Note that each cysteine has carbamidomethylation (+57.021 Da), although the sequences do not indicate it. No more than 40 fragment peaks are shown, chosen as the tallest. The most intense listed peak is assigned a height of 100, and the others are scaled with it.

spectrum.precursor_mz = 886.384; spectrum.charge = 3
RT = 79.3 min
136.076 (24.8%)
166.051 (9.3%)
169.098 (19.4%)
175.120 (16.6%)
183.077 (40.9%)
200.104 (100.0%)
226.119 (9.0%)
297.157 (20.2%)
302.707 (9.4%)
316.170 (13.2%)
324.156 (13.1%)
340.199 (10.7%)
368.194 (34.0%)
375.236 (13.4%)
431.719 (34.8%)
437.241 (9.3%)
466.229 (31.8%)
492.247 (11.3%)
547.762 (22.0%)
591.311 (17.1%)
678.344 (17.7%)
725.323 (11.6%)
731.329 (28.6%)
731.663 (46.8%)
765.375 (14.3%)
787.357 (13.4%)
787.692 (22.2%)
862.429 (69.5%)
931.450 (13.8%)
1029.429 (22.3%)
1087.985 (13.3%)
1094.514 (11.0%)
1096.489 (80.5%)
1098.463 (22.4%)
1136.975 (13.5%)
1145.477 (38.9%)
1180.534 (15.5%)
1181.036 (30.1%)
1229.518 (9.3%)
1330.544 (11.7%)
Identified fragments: 175.120: y1 | 375.236: y3 | 591.311: y5 | 678.344: y6 | 765.375: y7 | 862.429: y8 | 431.719: y8²⁺ | 1029.429: y9 | 1145.477: y20²⁺ | 1229.518: y22²⁺ | 200.104: b2 | 297.157: b3 | 368.194: b4 | 931.450: y9-H3PO4 | 466.229: y9-H3PO4²⁺ | 1094.514: y10-H3PO4 | 547.762: y10-H3PO4²⁺ | 1096.489: y20-H3PO4²⁺ | 1180.534: y22-H3PO4²⁺ | 183.077: b2-NH3 | 340.199: a4 | 169.098: int PA | 226.119: int QP | 324.156: int PPE | 437.241: int PPEL | 492.247: int PAPPE | 136.076: Y immonium | 1181.036: y22-H3PO4²⁺ M+1
Sequence: AQPAPPELNSESEDYS[Phospho]PSSSETVR
Assignment confidence: probable, 90%
Share of listed intensity explained: 78%; Backbone bonds with an ion: 10 of 23; Protein match: Serine/threonine-protein kinase DCLK1 (DCLK1, O15075); Location: 711-734; Observed mass: 2656.130 Da; Stretches of unproven order: A1-Q2, P5-Y15, S20-E21, T22-V23

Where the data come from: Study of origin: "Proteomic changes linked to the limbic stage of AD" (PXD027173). Source organism: Homo sapiens. Recorded for this sample: material: brain tissue, perirhinal cortex; clinical group: Alzheimer's disease (Braak stage III-IV); extract: Fe(III)-IMAC phosphopeptide enrichment. Cleavage enzyme: trypsin. Instrument = Q Exactive HF; fragmentation = HCD.